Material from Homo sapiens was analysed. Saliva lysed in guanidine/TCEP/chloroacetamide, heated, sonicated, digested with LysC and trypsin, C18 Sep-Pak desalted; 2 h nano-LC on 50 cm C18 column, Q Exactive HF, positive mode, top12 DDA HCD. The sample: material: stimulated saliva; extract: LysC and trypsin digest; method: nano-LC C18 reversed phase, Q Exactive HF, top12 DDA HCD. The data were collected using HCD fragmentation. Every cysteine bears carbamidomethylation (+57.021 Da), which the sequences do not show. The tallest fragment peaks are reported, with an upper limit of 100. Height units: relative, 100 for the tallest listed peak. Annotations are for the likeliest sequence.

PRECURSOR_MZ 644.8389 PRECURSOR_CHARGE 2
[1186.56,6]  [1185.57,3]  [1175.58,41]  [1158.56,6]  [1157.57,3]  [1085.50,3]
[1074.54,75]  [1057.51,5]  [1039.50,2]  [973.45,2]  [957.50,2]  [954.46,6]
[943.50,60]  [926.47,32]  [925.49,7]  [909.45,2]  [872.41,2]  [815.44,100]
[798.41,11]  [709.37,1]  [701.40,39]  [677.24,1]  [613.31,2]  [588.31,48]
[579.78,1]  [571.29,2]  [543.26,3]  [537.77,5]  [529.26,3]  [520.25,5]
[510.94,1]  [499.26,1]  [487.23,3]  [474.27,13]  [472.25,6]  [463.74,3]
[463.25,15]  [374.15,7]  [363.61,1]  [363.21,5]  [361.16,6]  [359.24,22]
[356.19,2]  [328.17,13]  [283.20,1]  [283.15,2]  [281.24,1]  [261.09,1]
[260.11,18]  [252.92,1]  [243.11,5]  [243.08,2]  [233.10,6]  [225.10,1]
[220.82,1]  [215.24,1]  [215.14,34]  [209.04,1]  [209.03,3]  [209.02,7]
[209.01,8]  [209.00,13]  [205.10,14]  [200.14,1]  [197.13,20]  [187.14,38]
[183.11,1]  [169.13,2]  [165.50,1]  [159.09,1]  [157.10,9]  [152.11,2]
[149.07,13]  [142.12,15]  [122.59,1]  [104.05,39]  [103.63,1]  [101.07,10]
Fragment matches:
  101.07 imm(Q)
  104.05 imm(M)
  187.14 a2
  197.13 b2-H2O
  205.10 internal TM-CO
  215.14 b2
  233.10 internal TM
  243.11 internal QN
  260.11 internal MQ
  328.17 b3-H2O
  356.19 internal QNL
  359.24 y3
  361.16 internal TMQ
  374.15 internal MQN
  463.25 y8-H2O++
  472.25 y8++
  474.27 y4
  487.23 internal MQNL
  499.26 internal LNDR
  529.26 y9-NH3++
  537.77 y9++
  571.29 y5-NH3
  579.78 y10-NH3++
  588.31 y5
  701.40 y6
  798.41 y7-NH3
  815.44 y7
  925.49 y8-H2O
  926.47 y8-NH3
  943.50 y8
  1057.51 y9-NH3
  1074.54 y9
  1157.57 y10-H2O
  1158.56 y10-NH3
  1175.58 y10
Sequence: LTMQNLNDRLA
Posterior probability: 50%
Lower-ranked matches: ITMQNLNDRLA, probability 50%
Mass alone cannot separate the I and L versions.
Precursor neutral mass: 1287.663 Da